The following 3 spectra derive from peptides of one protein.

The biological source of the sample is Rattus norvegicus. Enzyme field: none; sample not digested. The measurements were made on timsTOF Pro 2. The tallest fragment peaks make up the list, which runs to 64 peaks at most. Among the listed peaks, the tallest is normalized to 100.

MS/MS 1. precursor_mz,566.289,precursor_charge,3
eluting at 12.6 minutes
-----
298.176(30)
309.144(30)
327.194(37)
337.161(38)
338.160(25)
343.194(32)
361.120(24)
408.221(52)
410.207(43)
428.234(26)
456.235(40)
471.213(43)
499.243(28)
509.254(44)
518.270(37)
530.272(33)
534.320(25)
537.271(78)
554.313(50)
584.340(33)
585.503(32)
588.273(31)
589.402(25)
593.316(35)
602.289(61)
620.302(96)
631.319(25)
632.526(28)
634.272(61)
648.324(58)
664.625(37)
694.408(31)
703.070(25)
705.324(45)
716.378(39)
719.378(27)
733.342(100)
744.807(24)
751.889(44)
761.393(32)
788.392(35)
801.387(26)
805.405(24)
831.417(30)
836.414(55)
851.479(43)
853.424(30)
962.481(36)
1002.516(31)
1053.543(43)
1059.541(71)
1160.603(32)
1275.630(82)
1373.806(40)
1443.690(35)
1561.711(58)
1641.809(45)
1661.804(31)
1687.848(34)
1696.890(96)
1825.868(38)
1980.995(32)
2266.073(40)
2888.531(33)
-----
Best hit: GHAAVTTPTKVYSEVH
ID confidence: firm, 99%
What each peak is: 327.194 [internal PTK] | 337.161 [b4] | 343.194 [internal AAVT] | 471.213 [y4] | 530.272 [y9(2+)] | 537.271 [b6] | 620.302 [b7-H2O] | 631.319 [y11(2+)] | 634.272 [y5] | 648.324 [b13-H2O(2+)] | 716.378 [y13(2+)] | 733.342 [y6] | 751.889 [y14(2+)] | 836.414 [b9] | 962.481 [y8] | 1059.541 [y9] | 1160.603 [y10]

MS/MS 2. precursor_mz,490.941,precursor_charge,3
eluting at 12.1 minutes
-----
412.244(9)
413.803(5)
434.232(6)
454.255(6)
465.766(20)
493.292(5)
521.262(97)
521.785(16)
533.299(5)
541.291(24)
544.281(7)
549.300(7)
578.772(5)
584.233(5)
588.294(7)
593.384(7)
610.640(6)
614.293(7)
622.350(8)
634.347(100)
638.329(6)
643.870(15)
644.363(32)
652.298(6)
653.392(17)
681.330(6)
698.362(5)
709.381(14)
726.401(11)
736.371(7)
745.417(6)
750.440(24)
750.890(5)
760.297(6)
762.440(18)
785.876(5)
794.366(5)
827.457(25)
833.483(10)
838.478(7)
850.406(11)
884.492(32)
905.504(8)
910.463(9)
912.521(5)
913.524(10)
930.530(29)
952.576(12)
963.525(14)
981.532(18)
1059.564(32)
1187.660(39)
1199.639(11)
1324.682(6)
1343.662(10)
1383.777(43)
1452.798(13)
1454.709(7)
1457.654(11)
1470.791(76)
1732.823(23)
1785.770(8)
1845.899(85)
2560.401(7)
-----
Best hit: SPVKEPAKISSRAT
ID confidence: firm, 99%
What each peak is: 412.244 [b4] | 434.232 [y4] | 454.255 [internal PVKE] | 465.766 [y9(2+)] | 521.262 [y5] | 541.291 [b5] | 622.350 [internal PVKEPA] | 634.347 [y6] | 643.870 [y12(2+)] | 709.381 [b7] | 745.417 [y7-NH3] | 762.440 [y7] | 833.483 [y8] | 912.521 [y9-H2O] | 930.530 [y9] | 1059.564 [y10] | 1187.660 [y11] | 1383.777 [y13]

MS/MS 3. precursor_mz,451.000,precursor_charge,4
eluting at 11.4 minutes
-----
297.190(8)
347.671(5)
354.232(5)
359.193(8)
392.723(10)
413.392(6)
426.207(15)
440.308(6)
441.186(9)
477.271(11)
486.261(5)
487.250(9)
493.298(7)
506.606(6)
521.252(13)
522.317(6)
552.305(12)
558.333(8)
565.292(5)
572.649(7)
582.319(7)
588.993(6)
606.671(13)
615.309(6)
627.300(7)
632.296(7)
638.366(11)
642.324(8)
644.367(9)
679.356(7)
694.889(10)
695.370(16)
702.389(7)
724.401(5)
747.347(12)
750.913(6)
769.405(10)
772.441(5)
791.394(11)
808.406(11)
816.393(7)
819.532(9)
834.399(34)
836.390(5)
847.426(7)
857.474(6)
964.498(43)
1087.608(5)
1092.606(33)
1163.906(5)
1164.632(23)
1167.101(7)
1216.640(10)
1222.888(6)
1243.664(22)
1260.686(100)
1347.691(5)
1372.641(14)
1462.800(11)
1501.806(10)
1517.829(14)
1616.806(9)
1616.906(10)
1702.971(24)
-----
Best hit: SPVKEPAKISSRATSSR
ID confidence: firm, 99%
What each peak is: 297.190 [internal PAK] | 426.207 [y8(2+)] | 506.606 [y14(3+)] | 521.252 [y5] | 582.319 [y11(2+)] | 638.366 [b6] | 695.370 [y13(2+)] | 747.347 [y7-NH3] | 750.913 [y14-NH3(2+)] | 834.399 [y8-NH3] | 857.474 [y16(2+)] | 964.498 [y9] | 1092.606 [y10] | 1243.664 [y12-NH3] | 1260.686 [y12] | 1517.829 [y14] | 1616.906 [y15]

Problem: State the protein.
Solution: Synaptopodin (Synpo, Q9Z327).

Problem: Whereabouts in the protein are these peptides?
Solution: GHAAVTTPTKVYSEVH (444-459), SPVKEPAKISSRAT (807-820), SPVKEPAKISSRATSSR (807-823).

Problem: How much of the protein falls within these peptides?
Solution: The peptides include 33 of the 931 residues of the protein (4%).